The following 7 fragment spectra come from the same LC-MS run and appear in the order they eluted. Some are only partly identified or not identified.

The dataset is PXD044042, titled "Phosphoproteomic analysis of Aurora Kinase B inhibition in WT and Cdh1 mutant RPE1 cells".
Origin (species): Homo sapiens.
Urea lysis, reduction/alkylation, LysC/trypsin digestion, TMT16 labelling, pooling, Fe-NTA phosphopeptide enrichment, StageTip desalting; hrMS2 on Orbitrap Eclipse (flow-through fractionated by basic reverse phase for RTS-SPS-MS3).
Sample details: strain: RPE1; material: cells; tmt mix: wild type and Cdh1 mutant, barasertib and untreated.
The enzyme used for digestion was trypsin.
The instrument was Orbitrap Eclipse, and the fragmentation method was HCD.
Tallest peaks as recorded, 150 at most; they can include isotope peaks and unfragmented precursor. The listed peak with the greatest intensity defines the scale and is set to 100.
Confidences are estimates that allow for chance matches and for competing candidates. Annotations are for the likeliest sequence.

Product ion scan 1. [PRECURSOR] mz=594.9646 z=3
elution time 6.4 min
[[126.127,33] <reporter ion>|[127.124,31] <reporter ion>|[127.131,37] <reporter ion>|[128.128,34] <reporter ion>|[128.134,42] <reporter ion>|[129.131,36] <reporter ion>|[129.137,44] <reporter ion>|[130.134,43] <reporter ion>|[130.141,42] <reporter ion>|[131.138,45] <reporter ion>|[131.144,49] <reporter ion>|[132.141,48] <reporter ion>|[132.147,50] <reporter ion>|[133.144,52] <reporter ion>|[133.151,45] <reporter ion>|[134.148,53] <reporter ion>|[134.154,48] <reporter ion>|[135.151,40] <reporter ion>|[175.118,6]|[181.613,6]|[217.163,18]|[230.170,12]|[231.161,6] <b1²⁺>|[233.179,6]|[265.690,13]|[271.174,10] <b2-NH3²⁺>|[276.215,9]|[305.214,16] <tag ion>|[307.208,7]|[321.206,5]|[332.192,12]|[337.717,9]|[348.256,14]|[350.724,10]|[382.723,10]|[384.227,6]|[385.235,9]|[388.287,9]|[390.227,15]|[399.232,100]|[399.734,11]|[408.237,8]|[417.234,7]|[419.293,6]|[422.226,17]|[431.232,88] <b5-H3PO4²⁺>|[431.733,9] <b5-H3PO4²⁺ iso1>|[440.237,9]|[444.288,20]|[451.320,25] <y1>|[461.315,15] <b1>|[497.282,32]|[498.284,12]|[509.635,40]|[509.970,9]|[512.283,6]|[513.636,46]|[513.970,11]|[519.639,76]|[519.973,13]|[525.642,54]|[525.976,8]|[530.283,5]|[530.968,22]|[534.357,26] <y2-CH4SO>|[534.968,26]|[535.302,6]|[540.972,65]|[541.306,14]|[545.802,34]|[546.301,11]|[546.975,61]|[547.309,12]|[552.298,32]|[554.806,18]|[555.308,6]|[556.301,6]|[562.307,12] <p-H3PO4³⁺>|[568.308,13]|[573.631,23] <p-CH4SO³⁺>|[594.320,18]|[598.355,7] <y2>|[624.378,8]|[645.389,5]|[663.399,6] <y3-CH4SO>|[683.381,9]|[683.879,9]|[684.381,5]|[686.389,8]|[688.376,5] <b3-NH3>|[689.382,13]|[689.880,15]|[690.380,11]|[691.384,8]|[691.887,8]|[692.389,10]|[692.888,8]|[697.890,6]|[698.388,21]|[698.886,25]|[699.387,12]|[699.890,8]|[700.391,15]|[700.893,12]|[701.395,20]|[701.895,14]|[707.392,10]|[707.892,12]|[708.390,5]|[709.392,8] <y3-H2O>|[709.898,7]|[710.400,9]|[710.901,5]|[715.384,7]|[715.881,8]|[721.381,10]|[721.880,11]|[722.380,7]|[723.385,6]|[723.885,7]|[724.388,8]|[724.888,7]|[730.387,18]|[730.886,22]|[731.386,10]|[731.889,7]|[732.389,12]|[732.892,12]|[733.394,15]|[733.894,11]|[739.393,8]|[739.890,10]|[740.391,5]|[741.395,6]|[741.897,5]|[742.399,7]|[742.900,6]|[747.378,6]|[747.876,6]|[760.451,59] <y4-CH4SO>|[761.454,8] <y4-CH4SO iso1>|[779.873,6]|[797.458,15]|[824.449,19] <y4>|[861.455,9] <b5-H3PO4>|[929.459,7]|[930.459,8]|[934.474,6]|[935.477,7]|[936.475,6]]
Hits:
- [TMTpro]-RPM[Oxidation]SS[Phospho]PEM[Oxidation]K[TMTpro], likely, 75%
- [TMTpro]-RPM[Oxidation]S[Phospho]SPEM[Oxidation]K[TMTpro], long shot, 15%
The peaks do not settle the modification site.

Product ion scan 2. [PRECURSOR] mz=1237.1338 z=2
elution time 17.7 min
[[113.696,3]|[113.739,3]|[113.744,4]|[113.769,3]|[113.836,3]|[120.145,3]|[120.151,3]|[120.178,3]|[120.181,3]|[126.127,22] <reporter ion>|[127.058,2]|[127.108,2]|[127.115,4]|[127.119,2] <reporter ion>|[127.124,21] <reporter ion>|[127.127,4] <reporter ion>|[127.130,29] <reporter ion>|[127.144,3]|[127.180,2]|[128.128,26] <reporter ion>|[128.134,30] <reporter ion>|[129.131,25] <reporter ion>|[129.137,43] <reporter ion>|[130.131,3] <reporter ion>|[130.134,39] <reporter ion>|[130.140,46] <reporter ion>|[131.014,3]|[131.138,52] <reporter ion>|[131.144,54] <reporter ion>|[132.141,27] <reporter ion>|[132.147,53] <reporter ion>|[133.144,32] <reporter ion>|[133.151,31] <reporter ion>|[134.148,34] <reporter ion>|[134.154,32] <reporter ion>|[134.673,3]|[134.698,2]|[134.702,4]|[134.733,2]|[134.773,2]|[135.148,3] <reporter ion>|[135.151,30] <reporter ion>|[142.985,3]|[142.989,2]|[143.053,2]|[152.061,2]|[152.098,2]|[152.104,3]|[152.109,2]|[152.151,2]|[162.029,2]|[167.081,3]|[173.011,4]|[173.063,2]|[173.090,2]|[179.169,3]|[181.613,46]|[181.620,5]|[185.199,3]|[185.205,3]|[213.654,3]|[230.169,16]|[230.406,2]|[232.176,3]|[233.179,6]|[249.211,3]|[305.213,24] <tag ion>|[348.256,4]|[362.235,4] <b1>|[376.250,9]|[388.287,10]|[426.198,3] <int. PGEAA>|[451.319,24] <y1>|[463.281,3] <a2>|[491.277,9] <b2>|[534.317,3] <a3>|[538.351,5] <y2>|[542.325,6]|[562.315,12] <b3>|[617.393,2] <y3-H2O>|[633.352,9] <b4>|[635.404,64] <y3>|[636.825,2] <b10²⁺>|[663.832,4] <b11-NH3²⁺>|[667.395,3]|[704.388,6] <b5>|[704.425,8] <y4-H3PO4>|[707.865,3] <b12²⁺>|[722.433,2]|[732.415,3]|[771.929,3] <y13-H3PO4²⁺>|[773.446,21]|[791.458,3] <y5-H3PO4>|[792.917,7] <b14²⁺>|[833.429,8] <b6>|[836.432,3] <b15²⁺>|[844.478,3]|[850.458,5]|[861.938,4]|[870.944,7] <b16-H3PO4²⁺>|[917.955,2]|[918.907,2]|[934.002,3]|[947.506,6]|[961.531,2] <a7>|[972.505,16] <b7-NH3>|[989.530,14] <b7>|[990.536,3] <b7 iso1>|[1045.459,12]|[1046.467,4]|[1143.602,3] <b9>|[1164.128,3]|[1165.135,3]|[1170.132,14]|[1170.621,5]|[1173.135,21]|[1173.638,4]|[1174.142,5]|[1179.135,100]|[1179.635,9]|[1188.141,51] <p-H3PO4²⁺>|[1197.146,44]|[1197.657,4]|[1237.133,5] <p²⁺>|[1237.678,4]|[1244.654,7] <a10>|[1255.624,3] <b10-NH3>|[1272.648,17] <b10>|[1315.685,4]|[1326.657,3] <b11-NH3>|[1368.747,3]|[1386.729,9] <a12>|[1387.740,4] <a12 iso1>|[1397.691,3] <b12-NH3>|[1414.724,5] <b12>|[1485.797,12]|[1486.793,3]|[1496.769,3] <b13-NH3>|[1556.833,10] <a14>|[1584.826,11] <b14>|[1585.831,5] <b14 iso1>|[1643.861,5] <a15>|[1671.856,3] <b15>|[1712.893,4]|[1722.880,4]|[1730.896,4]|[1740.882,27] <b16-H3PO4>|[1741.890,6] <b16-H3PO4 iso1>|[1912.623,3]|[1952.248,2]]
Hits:
- [TMTpro]-GEAAAERPGEAAVASS[Phospho]PSK[TMTpro], near certain, 99%
Monoisotopic mass: 2472.2507 Da

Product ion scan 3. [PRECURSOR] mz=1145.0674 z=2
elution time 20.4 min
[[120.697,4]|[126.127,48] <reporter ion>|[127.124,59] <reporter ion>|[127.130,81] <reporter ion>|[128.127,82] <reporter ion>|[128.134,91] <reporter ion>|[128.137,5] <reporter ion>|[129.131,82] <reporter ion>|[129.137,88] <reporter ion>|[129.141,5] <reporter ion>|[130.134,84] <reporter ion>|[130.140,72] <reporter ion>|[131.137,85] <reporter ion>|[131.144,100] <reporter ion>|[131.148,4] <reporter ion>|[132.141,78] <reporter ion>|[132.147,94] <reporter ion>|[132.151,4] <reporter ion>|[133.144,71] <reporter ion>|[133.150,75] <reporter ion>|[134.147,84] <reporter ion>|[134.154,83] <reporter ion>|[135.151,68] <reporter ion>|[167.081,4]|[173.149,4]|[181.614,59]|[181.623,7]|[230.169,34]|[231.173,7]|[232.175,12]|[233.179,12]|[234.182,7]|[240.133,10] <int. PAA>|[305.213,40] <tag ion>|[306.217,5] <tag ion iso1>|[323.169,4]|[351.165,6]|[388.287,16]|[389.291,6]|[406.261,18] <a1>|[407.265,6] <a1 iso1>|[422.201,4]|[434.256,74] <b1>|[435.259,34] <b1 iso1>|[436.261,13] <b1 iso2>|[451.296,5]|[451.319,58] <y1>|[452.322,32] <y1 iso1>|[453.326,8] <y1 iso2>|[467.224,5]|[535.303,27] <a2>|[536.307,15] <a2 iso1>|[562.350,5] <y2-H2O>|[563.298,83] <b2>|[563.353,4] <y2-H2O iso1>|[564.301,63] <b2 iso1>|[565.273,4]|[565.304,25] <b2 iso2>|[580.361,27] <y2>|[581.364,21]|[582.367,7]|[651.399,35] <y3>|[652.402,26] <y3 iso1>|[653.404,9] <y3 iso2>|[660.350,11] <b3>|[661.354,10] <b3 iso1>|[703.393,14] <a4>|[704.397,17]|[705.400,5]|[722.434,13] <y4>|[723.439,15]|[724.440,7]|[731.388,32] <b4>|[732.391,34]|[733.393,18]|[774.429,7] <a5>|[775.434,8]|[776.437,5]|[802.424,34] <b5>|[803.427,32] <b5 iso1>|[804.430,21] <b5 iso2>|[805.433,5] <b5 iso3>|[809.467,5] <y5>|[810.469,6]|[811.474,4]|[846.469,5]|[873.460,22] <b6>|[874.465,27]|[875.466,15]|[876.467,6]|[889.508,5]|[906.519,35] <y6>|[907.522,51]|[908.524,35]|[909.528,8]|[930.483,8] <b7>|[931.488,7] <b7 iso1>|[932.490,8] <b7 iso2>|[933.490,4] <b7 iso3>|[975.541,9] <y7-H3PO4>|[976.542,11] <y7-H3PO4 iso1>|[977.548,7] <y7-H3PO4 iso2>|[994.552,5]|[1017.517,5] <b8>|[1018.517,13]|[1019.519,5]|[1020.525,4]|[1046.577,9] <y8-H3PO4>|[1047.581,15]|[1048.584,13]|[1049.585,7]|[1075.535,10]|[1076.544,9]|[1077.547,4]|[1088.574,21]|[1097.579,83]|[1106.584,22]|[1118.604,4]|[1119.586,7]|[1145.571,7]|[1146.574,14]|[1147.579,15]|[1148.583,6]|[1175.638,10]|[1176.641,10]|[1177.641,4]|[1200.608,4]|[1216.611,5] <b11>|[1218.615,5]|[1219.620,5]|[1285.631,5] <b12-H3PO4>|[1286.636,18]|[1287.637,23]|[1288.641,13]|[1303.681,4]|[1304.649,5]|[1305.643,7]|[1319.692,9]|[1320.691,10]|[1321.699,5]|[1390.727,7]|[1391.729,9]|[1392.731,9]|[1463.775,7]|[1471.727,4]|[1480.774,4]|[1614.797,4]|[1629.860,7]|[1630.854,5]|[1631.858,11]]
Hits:
- [TMTpro]-EEPAAAGSGAAS[Phospho]PSAAEK[TMTpro], near certain, 99%
Monoisotopic mass: 2288.1183 Da

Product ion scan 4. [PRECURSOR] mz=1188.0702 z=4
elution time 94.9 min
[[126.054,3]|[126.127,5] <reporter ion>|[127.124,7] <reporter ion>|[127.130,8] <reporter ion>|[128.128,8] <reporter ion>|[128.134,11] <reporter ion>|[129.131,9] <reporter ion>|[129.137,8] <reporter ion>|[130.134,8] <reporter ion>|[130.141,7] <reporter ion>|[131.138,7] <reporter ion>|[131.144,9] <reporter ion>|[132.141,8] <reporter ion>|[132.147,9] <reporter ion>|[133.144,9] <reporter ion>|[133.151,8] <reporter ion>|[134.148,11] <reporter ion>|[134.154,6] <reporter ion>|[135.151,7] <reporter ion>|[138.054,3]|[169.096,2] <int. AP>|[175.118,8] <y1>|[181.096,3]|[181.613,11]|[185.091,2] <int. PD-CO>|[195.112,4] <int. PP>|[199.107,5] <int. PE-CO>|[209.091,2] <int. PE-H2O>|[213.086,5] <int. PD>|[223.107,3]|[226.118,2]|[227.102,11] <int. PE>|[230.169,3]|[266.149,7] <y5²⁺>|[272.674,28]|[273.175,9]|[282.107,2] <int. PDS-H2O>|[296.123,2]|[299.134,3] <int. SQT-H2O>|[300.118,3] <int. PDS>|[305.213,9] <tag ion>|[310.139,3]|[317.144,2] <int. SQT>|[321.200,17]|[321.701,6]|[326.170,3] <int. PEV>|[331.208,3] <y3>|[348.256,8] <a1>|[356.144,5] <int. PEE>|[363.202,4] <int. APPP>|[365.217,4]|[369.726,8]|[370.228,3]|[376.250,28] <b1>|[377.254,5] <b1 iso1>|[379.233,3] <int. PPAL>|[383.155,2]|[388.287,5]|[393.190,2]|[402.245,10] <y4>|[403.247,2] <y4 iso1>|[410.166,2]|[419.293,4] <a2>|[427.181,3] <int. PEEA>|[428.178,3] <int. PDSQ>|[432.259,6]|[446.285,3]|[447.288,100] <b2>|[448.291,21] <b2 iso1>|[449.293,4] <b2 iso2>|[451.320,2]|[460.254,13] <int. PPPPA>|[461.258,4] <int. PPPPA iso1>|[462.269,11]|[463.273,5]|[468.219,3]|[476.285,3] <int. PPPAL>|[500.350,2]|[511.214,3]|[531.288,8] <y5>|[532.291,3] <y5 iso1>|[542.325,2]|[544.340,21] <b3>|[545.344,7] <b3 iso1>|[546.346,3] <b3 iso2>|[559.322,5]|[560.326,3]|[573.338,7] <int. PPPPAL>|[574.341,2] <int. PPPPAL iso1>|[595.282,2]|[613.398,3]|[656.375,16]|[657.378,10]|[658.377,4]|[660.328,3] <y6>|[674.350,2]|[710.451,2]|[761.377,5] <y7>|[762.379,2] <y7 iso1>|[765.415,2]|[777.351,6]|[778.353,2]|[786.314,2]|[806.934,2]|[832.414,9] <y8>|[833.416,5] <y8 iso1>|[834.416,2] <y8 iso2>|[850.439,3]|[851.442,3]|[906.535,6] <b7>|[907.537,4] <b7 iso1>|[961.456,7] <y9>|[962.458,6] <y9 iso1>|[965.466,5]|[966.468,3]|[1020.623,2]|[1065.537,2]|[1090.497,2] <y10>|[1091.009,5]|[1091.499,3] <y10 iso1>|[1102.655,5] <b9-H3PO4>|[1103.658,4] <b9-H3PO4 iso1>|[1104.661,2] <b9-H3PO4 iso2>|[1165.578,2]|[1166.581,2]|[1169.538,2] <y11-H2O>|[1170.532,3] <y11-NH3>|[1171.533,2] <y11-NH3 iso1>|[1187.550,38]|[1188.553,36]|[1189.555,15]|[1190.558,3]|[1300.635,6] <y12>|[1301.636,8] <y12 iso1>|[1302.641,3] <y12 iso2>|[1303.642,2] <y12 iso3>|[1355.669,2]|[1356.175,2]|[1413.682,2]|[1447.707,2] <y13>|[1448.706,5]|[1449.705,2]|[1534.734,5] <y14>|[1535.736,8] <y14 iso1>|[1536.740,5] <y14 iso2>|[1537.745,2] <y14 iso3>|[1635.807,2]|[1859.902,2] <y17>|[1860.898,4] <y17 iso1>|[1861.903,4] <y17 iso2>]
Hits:
- [TMTpro]-AAPPPPALT[Phospho]PDSQTVDSSC[Carbamidomethyl]K[TMTpro]T[Phospho]PEVSFLPEEATEEAGVR, long shot, 35%
- [TMTpro]-AAPPPPALT[Phospho]PDSQTVDS[Phospho]SC[Carbamidomethyl]K[TMTpro]TPEVSFLPEEATEEAGVR, long shot, 15%
- [TMTpro]-AAPPPPALT[Phospho]PDSQTVDSS[Phospho]C[Carbamidomethyl]K[TMTpro]TPEVSFLPEEATEEAGVR, long shot, 15%
- [TMTpro]-AAPPPPALT[Phospho]PDSQT[Phospho]VDSSC[Carbamidomethyl]K[TMTpro]TPEVSFLPEEATEEAGVR, long shot, 10%
The peaks do not settle the modification site.

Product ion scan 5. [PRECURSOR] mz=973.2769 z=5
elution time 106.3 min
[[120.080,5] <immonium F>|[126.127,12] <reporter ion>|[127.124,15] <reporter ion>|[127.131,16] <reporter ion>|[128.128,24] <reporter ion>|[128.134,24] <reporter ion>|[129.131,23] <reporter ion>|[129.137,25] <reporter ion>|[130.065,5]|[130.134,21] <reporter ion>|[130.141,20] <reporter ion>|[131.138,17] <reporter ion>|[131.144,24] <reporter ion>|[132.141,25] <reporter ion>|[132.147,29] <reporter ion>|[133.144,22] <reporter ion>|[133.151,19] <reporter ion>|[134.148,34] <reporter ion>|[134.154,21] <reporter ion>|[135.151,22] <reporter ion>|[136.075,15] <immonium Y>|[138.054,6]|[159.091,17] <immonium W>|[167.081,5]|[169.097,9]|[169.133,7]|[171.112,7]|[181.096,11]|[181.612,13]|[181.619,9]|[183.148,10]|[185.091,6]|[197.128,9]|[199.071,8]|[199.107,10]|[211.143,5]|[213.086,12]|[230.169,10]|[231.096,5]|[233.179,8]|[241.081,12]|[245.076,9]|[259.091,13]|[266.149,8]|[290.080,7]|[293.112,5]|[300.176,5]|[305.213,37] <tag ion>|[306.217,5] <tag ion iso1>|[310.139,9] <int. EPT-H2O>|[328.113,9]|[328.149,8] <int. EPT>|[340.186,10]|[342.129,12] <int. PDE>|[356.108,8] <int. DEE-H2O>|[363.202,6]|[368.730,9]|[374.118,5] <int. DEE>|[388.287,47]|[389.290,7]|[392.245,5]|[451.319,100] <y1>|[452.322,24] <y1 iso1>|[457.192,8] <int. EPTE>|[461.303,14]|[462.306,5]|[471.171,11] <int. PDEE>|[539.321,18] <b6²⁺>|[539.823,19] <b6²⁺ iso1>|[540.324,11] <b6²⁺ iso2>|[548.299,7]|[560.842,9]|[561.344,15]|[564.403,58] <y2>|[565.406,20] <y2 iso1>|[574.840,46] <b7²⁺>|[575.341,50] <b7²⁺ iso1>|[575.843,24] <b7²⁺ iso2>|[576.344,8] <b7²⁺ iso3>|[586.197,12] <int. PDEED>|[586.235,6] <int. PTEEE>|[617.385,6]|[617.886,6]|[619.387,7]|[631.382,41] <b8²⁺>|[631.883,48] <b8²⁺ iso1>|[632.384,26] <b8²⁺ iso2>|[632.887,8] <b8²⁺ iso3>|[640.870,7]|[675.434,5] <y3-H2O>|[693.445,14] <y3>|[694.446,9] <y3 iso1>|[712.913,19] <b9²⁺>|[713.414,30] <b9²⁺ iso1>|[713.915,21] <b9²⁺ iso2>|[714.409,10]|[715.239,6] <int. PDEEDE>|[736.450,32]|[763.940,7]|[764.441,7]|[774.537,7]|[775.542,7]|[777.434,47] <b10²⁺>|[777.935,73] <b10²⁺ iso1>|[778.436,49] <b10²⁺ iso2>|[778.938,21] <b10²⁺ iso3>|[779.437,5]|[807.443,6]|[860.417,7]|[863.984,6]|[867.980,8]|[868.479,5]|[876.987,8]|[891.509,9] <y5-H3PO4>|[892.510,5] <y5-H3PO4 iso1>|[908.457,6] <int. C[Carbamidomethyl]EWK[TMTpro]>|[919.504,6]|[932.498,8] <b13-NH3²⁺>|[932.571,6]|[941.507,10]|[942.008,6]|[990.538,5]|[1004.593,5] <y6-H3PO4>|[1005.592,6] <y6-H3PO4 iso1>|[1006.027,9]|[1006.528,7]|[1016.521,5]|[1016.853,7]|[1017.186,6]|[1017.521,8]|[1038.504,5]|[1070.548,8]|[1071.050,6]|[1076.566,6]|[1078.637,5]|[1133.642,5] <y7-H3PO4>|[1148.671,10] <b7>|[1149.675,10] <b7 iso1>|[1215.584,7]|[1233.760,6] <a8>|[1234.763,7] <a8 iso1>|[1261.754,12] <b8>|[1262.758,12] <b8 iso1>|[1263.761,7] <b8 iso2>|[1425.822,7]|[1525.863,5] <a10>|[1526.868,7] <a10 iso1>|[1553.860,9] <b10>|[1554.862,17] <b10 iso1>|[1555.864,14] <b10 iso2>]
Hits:
- [TMTpro]-RFEIINAIYEPTEEEC[Carbamidomethyl]EWK[TMTpro]PDEEDEIS[Phospho]EELK[TMTpro], very likely, 90%
Monoisotopic mass: 4861.3391 Da

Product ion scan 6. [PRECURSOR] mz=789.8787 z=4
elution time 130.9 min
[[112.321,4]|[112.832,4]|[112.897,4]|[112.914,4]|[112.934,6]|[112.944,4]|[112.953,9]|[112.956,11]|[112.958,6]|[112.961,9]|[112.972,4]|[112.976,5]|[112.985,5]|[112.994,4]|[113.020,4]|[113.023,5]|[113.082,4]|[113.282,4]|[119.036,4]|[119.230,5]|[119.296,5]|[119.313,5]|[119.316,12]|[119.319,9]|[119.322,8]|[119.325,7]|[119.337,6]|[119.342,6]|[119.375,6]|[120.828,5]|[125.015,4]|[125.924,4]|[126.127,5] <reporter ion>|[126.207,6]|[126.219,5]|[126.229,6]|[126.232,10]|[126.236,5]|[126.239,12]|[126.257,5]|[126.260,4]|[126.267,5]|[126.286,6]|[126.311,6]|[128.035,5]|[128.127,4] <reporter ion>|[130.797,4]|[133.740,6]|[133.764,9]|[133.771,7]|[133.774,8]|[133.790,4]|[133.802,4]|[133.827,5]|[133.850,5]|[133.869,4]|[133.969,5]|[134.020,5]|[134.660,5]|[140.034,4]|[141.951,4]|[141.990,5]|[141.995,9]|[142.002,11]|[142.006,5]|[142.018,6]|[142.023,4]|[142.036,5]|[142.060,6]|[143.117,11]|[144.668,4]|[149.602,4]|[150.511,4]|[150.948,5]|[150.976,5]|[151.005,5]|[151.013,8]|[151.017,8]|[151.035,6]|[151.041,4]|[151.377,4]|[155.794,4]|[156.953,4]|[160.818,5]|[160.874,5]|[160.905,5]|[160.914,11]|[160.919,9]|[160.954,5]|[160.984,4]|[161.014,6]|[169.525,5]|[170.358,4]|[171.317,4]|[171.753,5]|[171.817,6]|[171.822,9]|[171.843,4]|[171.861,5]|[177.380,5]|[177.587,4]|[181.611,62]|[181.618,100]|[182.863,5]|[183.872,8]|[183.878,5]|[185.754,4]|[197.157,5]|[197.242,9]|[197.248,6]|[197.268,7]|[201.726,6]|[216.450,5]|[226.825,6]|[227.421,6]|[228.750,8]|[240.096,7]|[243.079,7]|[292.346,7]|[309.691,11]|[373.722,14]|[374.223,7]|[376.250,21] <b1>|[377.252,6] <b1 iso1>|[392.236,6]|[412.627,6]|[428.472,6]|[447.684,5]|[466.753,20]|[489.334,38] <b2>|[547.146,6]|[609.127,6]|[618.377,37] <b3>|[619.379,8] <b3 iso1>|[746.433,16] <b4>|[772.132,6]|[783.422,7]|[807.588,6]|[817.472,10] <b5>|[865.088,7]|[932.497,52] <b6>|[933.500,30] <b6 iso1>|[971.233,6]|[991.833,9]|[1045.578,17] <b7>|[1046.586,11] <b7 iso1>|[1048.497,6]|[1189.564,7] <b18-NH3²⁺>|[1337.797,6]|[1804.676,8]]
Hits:
- [TMTpro]-AIEQADLLQEEDES[Phospho]PRSVLEEMGLA, likely, 65%
- [TMTpro]-AIEQADLLQEEDESPRS[Phospho]VLEEMGLA, long shot, 25%
The peaks do not settle the modification site.

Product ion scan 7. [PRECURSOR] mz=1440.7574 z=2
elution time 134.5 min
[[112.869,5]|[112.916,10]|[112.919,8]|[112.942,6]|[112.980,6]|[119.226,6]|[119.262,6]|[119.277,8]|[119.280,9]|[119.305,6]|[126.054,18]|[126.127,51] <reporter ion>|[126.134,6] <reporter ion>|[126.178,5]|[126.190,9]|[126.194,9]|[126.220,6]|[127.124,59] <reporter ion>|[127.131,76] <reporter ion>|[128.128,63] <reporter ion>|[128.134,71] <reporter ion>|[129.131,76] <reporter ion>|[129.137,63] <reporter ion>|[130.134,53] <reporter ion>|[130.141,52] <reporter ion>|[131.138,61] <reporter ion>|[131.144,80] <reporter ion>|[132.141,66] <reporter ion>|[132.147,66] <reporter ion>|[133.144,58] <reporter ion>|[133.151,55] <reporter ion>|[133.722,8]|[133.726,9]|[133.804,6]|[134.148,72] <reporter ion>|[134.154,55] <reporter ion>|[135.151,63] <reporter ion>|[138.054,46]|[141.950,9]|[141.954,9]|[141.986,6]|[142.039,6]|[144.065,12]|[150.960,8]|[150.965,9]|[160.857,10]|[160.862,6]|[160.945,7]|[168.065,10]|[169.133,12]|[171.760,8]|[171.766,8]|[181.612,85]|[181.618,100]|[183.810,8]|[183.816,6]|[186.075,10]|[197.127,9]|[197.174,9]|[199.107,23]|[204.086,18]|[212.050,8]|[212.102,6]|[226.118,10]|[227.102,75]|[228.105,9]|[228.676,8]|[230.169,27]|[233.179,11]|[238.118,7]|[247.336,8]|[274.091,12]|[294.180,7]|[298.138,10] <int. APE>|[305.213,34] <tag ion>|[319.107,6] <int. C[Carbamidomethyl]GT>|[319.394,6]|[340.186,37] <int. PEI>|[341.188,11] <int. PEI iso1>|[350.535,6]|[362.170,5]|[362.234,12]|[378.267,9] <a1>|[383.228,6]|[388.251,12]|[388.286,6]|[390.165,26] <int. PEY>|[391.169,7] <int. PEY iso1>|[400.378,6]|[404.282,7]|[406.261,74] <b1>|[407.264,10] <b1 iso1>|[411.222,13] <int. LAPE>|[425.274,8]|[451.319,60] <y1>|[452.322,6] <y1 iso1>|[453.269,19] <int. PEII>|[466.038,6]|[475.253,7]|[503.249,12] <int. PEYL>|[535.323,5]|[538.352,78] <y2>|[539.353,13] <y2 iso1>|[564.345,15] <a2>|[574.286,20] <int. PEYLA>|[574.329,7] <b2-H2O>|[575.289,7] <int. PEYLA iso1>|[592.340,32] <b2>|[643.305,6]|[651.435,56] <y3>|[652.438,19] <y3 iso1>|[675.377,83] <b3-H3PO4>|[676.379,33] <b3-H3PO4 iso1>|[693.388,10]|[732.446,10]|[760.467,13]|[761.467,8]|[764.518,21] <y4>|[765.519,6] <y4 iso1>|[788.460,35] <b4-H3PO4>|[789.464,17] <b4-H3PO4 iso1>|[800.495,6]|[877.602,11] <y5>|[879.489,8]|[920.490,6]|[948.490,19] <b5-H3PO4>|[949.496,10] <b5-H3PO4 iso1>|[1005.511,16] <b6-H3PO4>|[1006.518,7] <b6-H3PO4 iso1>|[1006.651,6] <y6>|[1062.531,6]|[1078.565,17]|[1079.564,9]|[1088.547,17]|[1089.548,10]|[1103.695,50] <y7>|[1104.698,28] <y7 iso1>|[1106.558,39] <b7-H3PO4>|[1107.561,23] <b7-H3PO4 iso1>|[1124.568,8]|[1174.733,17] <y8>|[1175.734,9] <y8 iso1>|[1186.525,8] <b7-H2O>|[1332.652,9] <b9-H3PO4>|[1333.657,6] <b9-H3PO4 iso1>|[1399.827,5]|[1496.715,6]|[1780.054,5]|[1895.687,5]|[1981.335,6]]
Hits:
- [TMTpro]-TWT[Phospho]LC[Carbamidomethyl]GTPEYLAPEIILSK[TMTpro], near certain, 98%
Monoisotopic mass: 2879.5041 Da